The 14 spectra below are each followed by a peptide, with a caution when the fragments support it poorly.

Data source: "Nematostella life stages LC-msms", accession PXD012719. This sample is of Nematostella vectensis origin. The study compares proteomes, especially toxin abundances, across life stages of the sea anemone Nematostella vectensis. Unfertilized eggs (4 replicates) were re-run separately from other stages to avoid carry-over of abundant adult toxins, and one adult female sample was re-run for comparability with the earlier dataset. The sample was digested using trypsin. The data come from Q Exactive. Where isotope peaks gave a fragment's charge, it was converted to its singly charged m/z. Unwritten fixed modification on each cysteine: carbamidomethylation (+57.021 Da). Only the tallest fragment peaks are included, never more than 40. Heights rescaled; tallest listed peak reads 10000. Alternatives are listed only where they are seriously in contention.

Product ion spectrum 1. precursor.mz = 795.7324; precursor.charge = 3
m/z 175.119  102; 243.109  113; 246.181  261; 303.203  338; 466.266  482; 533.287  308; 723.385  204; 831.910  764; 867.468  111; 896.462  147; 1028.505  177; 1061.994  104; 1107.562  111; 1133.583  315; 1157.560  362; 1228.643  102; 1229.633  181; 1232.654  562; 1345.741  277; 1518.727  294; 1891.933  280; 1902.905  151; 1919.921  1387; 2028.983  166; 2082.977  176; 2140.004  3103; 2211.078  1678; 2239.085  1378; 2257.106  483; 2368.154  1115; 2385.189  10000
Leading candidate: KVEQRPEVFDRYDQEYGVK 0.99
Molecular formula: C106H161N29O34; Calculated mass: 2384.1761 Da; Taxon: Nematostella vectensis
Explained peaks: 246.181 [y2+]; 303.203 [y3+]; 466.266 [y4+]; 1157.560 [y9+]; 1518.727 [y12+]; 2028.983 [y16+]; 2257.106 [y18+]; 867.468 [b7+]; 1228.643 [b10+]; 831.910 [b13++]; 1919.921 [b15+]; 2082.977 [b16+]; 2140.004 [b17+]; 2239.085 [b18+]; 1902.905 [b15-NH3+]; 1061.994 [b17-NH3++]; 1891.933 [a15+]; 2211.078 [a18+]; 2385.189 [prec+]

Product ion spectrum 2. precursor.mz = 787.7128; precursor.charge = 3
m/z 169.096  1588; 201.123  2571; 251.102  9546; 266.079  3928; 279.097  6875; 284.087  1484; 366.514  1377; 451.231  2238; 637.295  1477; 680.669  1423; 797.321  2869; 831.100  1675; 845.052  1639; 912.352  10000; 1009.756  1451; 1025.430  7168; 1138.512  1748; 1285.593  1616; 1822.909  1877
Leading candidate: DYFPAVNGIVFIIDCADFER 0.90
Molecular formula: C109H157N25O32S; Calculated mass: 2360.1147 Da; Taxon: Nematostella vectensis
Explained peaks: 451.231 [y3+]; 637.295 [y5+]; 797.321 [y6+]; 912.352 [y7+]; 1025.430 [y8+]; 1138.512 [y9+]; 1285.593 [y10+]; 279.097 [b2+]; 251.102 [a2+]; 169.096 [int. PA]

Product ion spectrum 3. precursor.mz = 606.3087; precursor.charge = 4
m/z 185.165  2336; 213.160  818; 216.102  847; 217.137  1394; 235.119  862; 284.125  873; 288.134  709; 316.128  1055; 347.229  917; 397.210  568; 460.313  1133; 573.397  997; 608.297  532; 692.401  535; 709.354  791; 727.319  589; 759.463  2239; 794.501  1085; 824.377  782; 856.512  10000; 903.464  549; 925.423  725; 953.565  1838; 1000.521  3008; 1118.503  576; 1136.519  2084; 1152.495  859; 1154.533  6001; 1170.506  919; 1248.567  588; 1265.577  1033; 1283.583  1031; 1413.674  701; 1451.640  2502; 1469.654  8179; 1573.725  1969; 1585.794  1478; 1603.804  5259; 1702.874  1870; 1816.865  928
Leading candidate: WEPHTGHHTSLEGPPGEILTVK 0.90
Molecular formula: C109H164N30O33; Calculated mass: 2421.2077 Da
Explained peaks: 347.229 [y3+]; 460.313 [y4+]; 573.397 [y5+]; 759.463 [y7+]; 856.512 [y8+]; 953.565 [y9+]; 316.128 [b2+]; 1170.506 [b10+]; 1283.583 [b11+]; 1469.654 [b13+]; 925.423 [b17++]; 1152.495 [b10-H2O+]; 1265.577 [b11-H2O+]; 1451.640 [b13-H2O+]; 288.134 [a2+]; 235.119 [int. PH]; 284.125 [int. EGP]; 397.210 [int. LEGP]

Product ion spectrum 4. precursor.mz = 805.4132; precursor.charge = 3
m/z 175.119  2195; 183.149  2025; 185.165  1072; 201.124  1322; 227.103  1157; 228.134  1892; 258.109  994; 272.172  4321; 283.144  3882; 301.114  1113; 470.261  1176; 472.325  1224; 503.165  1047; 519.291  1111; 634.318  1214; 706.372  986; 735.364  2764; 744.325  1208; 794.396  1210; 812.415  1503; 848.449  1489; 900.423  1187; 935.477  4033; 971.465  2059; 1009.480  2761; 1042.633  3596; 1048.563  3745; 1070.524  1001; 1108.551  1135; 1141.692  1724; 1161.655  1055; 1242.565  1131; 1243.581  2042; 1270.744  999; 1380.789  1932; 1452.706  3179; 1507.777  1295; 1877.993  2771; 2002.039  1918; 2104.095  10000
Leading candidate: YFPEGSLLNTMILSITDSEKR 0.99
Molecular formula: C107H172N26O35S; Calculated mass: 2413.2199 Da; Taxon: Nematostella vectensis
Explained peaks: 175.119 [y1+]; 519.291 [y4+]; 634.318 [y5+]; 735.364 [y6+]; 848.449 [y7+]; 935.477 [y8+]; 1048.563 [y9+]; 1161.655 [y10+]; 1507.777 [y13+]; 1877.993 [y17+]; 2104.095 [y19+]; 283.144 [a2+]; 201.124 [int. SL]; 227.103 [int. PE]; 228.134 [int. LN]

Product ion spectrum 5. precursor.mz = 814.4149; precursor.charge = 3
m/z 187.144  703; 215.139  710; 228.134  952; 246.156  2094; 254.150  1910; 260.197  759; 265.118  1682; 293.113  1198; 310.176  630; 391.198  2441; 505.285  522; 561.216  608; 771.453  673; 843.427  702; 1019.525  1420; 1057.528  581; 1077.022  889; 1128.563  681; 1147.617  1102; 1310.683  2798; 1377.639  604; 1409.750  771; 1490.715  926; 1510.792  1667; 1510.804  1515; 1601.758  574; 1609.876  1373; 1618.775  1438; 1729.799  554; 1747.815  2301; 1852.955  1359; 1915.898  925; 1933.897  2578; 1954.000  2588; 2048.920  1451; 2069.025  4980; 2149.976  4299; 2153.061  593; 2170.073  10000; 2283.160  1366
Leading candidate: GTITDTNEVTVYKDDLSTEVIK 0.99
Molecular formula: C105H173N25O41; Calculated mass: 2440.2221 Da; Taxon: Nematostella vectensis
Explained peaks: 260.197 [y2+]; 1019.525 [y9+]; 1147.617 [y10+]; 1310.683 [y11+]; 1409.750 [y12+]; 1510.804 [y13+]; 1609.876 [y14+]; 1852.955 [y16+]; 1954.000 [y17+]; 2069.025 [y18+]; 2170.073 [y19+]; 2283.160 [y20+]; 2153.061 [y19-NH3+]; 1077.022 [y19-NH3++]; 254.150 [b3-H2O+]; 187.144 [int. TI-CO]; 215.139 [int. TI]

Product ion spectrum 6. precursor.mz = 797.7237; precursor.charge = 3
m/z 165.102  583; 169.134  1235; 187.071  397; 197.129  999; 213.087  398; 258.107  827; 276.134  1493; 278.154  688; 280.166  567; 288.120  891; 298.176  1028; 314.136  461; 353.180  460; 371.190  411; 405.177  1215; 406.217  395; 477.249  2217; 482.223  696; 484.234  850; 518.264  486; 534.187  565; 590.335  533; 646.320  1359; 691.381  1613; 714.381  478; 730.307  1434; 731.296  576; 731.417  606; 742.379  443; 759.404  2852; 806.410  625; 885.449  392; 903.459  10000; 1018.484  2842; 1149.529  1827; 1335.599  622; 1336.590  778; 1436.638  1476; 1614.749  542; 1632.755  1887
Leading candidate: FQEIAGLPVTGEMDPDTIAQMK 0.99
Molecular formula: C104H167N25O35S2; Calculated mass: 2390.1498 Da; Taxon: Nematostella vectensis
Explained peaks: 278.154 [y2+]; 406.217 [y3+]; 477.249 [y4+]; 590.335 [y5+]; 691.381 [y6+]; 806.410 [y7+]; 903.459 [y8+]; 1018.484 [y9+]; 1149.529 [y10+]; 1335.599 [y12+]; 1436.638 [y13+]; 1632.755 [y15+]; 276.134 [b2+]; 405.177 [b3+]; 518.264 [b4+]; 646.320 [b6+]; 759.404 [b7+]; 885.449 [y8-H2O+]; 1614.749 [y15-H2O+]; 742.379 [b7-NH3+]; 169.134 [int. PV-CO]; 187.071 [int. GE]; 197.129 [int. PV]; 213.087 [int. DP]; 258.107 [int. QE]; 280.166 [int. PVT-H2O]; 288.120 [int. TGE]; 298.176 [int. PVT]; 314.136 [int. PDT]; 353.180 [int. QEI-H2O]; 371.190 [int. QEI]

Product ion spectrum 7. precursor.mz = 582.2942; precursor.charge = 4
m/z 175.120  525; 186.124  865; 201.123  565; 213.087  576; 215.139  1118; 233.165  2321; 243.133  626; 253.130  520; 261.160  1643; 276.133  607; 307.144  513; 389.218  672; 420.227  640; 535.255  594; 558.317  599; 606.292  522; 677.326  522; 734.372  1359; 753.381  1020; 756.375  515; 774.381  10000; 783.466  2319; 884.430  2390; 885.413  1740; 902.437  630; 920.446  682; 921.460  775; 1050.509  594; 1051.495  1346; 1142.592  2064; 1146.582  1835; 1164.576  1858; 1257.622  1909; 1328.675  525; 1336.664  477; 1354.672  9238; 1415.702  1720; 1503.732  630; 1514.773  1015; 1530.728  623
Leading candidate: LTETAEVDLPDTEEPKHFVR 0.90
Molecular formula: C102H160N26O36; Calculated mass: 2325.1489 Da
Explained peaks: 175.120 [y1+]; 558.317 [y4+]; 783.466 [y6+]; 1142.592 [y9+]; 1257.622 [y10+]; 1354.672 [y11+]; 734.372 [y12++]; 215.139 [b2+]; 1336.664 [y11-H2O+]

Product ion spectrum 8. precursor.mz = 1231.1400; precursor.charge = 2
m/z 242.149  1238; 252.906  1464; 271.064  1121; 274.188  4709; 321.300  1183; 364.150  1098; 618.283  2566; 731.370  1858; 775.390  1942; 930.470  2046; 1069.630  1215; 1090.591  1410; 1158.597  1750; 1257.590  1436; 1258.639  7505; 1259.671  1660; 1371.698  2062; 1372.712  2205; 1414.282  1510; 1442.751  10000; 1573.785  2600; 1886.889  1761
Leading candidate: GLLQYEALMALTNLAQLNDDVR 0.90
Molecular formula: C107H177N29O35S; Calculated mass: 2460.2683 Da; Taxon: Nematostella vectensis
Explained peaks: 274.188 [y2+]; 618.283 [y5+]; 731.370 [y6+]; 930.470 [y8+]; 1258.639 [y11+]; 1371.698 [y12+]; 1442.751 [y13+]; 1573.785 [y14+]; 775.390 [b7+]; 242.149 [int. LQ]; 364.150 [int. YEA]; 1372.712 [y12+ 13C]

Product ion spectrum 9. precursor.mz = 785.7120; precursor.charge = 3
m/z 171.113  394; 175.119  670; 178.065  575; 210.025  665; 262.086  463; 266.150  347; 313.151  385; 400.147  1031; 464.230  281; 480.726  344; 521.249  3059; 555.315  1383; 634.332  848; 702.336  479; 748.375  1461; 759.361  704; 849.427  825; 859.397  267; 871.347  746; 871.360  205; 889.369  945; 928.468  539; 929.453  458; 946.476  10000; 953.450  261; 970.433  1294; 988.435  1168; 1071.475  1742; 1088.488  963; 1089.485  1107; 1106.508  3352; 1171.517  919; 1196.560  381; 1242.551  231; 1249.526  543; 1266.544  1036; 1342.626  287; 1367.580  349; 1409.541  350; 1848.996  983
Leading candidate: RAANSMAGPDAEAVTQETPPASAI 0.60; else none of these 0.40
Explained peaks: 555.315 [y6+]; 702.336 [b7+]; 759.361 [b8+]; 1171.517 [b12+]; 1242.551 [b13+]

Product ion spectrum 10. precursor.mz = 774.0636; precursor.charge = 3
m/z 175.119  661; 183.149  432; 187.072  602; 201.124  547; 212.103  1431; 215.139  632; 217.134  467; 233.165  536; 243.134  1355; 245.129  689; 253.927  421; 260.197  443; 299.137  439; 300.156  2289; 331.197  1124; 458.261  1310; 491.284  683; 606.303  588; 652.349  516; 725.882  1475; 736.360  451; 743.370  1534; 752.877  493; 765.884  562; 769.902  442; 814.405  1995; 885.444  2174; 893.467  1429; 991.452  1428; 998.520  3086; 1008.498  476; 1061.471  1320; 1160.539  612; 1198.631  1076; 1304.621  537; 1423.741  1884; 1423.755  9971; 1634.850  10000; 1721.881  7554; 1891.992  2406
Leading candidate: ADLEGLSPNPQSLLAAHDGSTVK 0.99
Molecular formula: C99H162N28O36; Calculated mass: 2319.1707 Da; Taxon: Nematostella vectensis
Explained peaks: 491.284 [y5+]; 606.303 [y6+]; 743.370 [y7+]; 814.405 [y8+]; 885.444 [y9+]; 998.520 [y10+]; 1198.631 [y12+]; 1423.755 [y14+]; 1634.850 [y16+]; 1721.881 [y17+]; 1891.992 [y19+]; 187.072 [b2+]; 300.156 [b3+]; 201.124 [int. LS]; 212.103 [int. PN]; 215.139 [int. LE-CO]; 243.134 [int. LE]; 299.137 [int. SPN]

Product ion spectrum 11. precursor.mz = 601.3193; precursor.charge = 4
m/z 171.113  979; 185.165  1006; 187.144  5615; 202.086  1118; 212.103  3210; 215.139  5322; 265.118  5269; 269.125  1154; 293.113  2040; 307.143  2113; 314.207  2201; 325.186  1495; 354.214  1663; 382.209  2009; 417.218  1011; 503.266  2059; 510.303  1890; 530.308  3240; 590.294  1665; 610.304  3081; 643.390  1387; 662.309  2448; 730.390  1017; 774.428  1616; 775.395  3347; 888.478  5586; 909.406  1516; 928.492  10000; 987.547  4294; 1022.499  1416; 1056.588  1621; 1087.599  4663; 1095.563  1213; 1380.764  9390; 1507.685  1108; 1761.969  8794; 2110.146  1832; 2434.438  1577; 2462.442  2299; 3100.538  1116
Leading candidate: YEGYKPGGGIPNIKPIQSPVCK 0.90
Molecular formula: C109H172N28O31S; Calculated mass: 2401.2464 Da; Taxon: Nematostella vectensis
Explained peaks: 307.143 [y2+]; 503.266 [y4+]; 590.294 [y5+]; 928.492 [y8+]; 1056.588 [y9+]; 1380.764 [y12+]; 1761.969 [y17+]; 2110.146 [y20+]; 293.113 [b2+]; 909.406 [b9+]; 1022.499 [b10+]; 265.118 [a2+]; 171.113 [int. GI]; 212.103 [int. PN]; 269.125 [int. PGGG]; 325.186 [int. IPN]; 382.209 [int. GIPN]

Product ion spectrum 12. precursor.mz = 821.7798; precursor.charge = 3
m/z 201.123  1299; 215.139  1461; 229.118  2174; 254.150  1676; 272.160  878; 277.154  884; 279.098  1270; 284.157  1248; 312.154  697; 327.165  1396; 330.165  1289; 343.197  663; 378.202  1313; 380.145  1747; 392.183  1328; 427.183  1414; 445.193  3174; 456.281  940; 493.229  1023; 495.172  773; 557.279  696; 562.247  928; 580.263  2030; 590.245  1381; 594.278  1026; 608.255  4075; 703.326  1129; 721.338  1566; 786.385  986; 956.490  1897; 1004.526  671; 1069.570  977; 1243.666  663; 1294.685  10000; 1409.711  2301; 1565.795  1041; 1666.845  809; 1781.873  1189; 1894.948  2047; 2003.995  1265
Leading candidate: GTLIAILDTGVDPGALGLQTTSHGR 0.98
Molecular formula: C106H179N31O36; Calculated mass: 2462.3129 Da; Taxon: Nematostella vectensis
Explained peaks: 557.279 [y5+]; 786.385 [y7+]; 956.490 [y9+]; 1069.570 [y10+]; 1294.685 [y13+]; 1409.711 [y14+]; 1565.795 [y16+]; 1666.845 [y17+]; 1781.873 [y18+]; 1894.948 [y19+]; 1004.526 [y20++]; 272.160 [b3+]; 456.281 [b5+]; 254.150 [b3-H2O+]; 201.123 [int. LD-CO]; 215.139 [int. TL]; 229.118 [int. LD]; 312.154 [int. VDP]; 330.165 [int. LDT]; 343.197 [int. LQT]

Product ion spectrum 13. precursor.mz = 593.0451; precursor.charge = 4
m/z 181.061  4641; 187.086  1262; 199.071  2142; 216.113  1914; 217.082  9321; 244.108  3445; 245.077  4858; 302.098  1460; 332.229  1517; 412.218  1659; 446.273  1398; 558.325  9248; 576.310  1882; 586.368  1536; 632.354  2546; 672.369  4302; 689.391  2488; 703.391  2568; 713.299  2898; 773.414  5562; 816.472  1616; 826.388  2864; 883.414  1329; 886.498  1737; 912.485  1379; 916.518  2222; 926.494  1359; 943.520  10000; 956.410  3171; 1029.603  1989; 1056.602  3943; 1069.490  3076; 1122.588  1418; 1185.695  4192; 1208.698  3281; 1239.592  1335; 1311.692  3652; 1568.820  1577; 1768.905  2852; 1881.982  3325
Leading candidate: DEGWLAEHMMILGLTNPEGKK 0.99
Molecular formula: C104H165N27O32S2; Calculated mass: 2368.1555 Da; Taxon: Nematostella vectensis
Explained peaks: 332.229 [y3+]; 558.325 [y5+]; 672.369 [y6+]; 773.414 [y7+]; 886.498 [y8+]; 943.520 [y9+]; 1056.602 [y10+]; 1568.820 [y14+]; 1768.905 [y16+]; 1881.982 [y17+]; 245.077 [b2+]; 302.098 [b3+]; 926.494 [y9-NH3+]; 217.082 [a2+]; 216.113 [int. GW-CO]; 244.108 [int. GW]; 412.218 [int. PEGK]

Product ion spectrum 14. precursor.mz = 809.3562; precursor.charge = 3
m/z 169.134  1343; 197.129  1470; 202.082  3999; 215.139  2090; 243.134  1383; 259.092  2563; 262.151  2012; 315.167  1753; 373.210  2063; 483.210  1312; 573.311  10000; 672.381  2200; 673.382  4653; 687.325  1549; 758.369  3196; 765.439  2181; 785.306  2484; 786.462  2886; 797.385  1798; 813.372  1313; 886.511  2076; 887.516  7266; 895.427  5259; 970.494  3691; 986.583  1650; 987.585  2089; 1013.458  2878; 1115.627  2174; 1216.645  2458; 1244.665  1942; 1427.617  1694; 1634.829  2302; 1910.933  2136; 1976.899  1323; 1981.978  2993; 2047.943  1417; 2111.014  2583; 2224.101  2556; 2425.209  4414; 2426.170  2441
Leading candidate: ECGKAPCPVNGGWSEFSEWTK 0.60; else none of these 0.40
Explained peaks: 797.385 [y6+]; 1013.458 [y8+]; 1427.617 [y12+]; 785.306 [b7-H2O+]